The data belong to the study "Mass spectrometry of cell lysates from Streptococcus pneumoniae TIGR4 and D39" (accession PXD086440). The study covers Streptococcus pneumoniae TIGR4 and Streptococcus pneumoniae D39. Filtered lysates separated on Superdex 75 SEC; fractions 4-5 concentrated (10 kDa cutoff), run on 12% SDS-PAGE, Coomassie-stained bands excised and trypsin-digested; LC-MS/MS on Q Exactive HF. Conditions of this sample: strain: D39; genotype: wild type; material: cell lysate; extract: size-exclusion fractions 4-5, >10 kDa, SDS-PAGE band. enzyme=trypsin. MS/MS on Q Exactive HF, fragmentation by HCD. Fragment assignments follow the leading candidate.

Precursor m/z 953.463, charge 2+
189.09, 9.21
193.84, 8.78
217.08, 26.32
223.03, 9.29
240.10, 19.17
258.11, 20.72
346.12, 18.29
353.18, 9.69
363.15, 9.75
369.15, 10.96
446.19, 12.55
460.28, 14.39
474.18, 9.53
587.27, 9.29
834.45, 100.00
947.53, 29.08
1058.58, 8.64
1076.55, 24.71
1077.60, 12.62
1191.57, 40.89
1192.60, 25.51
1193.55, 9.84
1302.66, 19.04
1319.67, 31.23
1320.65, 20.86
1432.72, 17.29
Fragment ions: 460.28 y4; 834.45 y7 +PYN; 947.53 y8 +L; 1319.67 y11 +QDE; 1432.72 y12 +L; 217.08 b2 +SE; 346.12 b3 +E; 474.18 b4 +Q; 587.27 b5 +L; 1058.58 y9-18; 1302.66 y11-17; 189.09 a2; 240.10 EQ-18 internal; 258.11 EQ internal
Candidate: SEEQLQDELPYNAITR - 90%
Molecular formula: C81H128N22O31
Calculated monoisotopic mass: 1904.9116 Da
Bond coverage: 7 of 15
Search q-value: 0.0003
Source protein: Global transcriptional regulator CodY (codY, Q04JG7)
Observed mass: 1904.911 Da
Residues the ladder does not order: S1-E2, Q6-E8, P10-N12, A13-R16